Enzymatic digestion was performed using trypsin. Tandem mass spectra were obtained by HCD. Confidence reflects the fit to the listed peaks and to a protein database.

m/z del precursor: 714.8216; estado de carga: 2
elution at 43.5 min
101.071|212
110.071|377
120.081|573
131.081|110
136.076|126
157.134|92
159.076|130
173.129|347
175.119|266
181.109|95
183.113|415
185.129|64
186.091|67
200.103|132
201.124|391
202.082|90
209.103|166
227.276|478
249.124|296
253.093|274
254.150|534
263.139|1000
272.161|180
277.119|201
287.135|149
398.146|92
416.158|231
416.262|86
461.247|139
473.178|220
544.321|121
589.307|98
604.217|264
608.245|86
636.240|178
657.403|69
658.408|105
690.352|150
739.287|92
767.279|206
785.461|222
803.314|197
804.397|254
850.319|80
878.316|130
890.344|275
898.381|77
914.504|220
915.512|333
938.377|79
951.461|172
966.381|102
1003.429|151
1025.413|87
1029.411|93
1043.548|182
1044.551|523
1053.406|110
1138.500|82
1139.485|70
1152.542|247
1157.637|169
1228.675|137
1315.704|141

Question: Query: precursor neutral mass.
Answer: 1427.629 Da, obtained as 2 × (m/z − 1.00728).

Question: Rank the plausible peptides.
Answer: ISAQMGYHDYPF, probability 90%

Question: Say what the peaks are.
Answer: y2 263.139 | y7 898.381 | y8 1029.411 | b2 201.124 | b3 272.161 | b9 1003.429 | b2-18 183.113 | b3-18 254.150 | a2 173.129 | int SAQ 287.135 | int YHD 416.158 | int GYHD 473.178 | immonium Q 101.071 | immonium H 110.071 | immonium F 120.081 | immonium Y 136.076
Apparently also in the isolation window: FESNFNTQATNR (2+, m/z 714.83): y1 175.119 | b2 277.119 | y4 461.247 | y5 589.307 | y6 690.352 | y7 804.397 | y8 951.461 | y10 1152.542